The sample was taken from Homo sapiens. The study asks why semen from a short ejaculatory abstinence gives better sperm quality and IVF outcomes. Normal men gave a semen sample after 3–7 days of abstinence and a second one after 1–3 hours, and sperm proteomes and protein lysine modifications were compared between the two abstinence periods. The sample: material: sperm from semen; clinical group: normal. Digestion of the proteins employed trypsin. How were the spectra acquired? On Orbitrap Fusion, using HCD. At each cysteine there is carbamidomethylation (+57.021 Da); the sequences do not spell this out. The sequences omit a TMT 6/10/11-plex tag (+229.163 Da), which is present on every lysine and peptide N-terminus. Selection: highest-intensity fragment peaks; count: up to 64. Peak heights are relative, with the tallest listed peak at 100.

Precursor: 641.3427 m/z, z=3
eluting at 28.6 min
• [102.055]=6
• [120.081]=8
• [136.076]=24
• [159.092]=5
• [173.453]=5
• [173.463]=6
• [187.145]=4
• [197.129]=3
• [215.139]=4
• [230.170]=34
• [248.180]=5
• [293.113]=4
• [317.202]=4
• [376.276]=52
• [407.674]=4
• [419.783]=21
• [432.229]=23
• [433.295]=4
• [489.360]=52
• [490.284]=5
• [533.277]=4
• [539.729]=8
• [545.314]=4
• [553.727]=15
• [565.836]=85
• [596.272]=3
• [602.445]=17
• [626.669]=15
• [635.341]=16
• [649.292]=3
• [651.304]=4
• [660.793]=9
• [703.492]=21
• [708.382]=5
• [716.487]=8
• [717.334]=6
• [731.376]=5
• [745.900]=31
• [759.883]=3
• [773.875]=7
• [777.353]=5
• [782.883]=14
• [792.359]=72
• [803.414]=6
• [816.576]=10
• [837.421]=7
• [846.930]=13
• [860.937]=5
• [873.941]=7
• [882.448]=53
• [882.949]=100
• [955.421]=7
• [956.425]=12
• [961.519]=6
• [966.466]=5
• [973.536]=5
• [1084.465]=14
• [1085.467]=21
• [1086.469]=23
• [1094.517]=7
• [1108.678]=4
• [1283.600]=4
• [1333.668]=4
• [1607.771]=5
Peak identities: 376.276 is y1 | 489.360 is y2 | 602.445 is y3 | 703.492 is y4 | 816.576 is y5 | 565.836 is y7++ | 745.900 is y11++ | 803.414 is y12++ | 317.202 is b1 | 432.229 is b2 | 533.277 is b3 | 792.359 is b6 | 955.421 is b7 | 635.341 is parent-H2O+++ | 187.145 is int IT-CO | 197.129 is int IT-H2O | 215.139 is int IT | 136.076 is Imm-Y | 230.170 is tag ion
Proposed peptide: SDTSGDYEITLLK and a sodium ion in place of a proton (+21.982 Da), position not fixed by the fragments
Confidence: 0.90
From protein: Annexin A3 (ANXA3, P12429) | Residues: 305-317 | Observed mass: 1921.006 Da